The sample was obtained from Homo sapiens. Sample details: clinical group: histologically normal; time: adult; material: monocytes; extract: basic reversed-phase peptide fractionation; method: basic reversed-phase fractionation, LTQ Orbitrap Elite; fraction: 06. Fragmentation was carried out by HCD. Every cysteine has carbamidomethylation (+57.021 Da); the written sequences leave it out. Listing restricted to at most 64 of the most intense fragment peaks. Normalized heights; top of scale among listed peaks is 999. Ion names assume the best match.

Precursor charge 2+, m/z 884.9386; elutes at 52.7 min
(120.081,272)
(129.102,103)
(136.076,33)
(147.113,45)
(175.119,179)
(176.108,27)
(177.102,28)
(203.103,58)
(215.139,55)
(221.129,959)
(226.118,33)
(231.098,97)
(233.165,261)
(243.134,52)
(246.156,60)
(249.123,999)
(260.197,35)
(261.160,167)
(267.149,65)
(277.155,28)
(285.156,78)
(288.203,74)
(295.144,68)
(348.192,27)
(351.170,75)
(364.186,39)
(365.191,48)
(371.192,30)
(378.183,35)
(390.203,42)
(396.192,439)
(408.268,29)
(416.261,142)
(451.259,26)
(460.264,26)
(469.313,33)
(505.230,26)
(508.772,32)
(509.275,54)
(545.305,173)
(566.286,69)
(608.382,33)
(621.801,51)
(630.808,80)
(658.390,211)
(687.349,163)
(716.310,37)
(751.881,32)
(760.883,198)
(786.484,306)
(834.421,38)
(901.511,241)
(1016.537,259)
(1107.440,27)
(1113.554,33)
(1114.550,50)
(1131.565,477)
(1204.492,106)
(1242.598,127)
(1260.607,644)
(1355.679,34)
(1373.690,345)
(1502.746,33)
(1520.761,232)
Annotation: 175.119 y(1)+, 288.203 y(2)+, 416.261 y(3)+, 545.305 y(4)+, 658.390 y(5)+, 786.484 y(6)+, 901.511 y(7)+, 451.259 y(7)++, 1016.537 y(8)+, 508.772 y(8)++, 1131.565 y(9)+, 566.286 y(9)++, 1260.607 y(10)+, 630.808 y(10)++, 1373.690 y(11)+, 687.349 y(11)++, 1520.761 y(12)+, 760.883 y(12)++, 834.421 y(13)++, 249.123 b(2)+, 396.192 b(3)+, 509.275 b(4)+, 1113.554 y(9)-H2O+, 1242.598 y(10)-H2O+, 621.801 y(10)-H2O++, 1355.679 y(11)-H2O+, 1502.746 y(12)-H2O+, 751.881 y(12)-H2O++, 378.183 b(3)-H2O+, 221.129 a(2)+, 215.139 LE-CO internal, 233.165 FL-CO internal, 243.134 LE internal, 261.160 FL internal, 267.149 FF-CO internal, 295.144 FF internal, 371.192 LEQ internal, 390.203 FLE internal, 505.230 FLED internal, 120.081 Imm-F
Top candidate: TFFLEDDDKLEQIR, almost certain
PTMs: none
Elemental formula: C79H121N19O27
From protein: Tryptophan--tRNA ligase, cytoplasmic (WARS1, P23381)
Species: Homo sapiens
Residues the ladder does not order: none